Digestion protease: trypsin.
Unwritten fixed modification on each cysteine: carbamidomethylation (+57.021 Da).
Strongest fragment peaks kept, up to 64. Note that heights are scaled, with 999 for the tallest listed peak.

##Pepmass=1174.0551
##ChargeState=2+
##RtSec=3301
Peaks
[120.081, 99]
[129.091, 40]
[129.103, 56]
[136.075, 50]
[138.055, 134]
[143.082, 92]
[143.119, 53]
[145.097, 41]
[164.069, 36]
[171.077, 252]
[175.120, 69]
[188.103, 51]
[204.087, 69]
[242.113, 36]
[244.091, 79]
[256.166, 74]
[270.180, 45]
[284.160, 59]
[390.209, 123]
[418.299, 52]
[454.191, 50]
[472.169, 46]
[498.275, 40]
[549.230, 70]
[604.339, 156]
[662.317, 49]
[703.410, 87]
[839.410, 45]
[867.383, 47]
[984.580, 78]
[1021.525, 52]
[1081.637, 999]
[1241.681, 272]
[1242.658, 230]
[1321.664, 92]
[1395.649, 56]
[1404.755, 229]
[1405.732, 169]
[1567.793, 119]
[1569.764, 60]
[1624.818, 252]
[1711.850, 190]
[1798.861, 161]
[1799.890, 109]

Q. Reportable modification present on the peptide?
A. The answer is no.

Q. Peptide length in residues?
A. Its length is 21 residues.

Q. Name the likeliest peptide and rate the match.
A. SFDQASSGYYCPPALVTITNR - 99%

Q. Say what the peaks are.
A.
F immonium: 120.08
Y immonium: 136.08
y1: 175.12
DQ internal: 244.09
y3: 390.21
b5: 549.23
y5: 604.34
y6: 703.41
y9: 984.58
y10: 1081.64
y11: 1241.68
y13: 1567.79
y14: 1624.82
y15: 1711.85
y16: 1798.86

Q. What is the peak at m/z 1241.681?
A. m/z 1241.681 is due to y11, that is, the last 11 residues (CPPALVTITNR), charge 1+.

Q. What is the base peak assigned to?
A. m/z 1081.637 corresponds to y10, i.e. the last 10 residues (PPALVTITNR), charge 1+.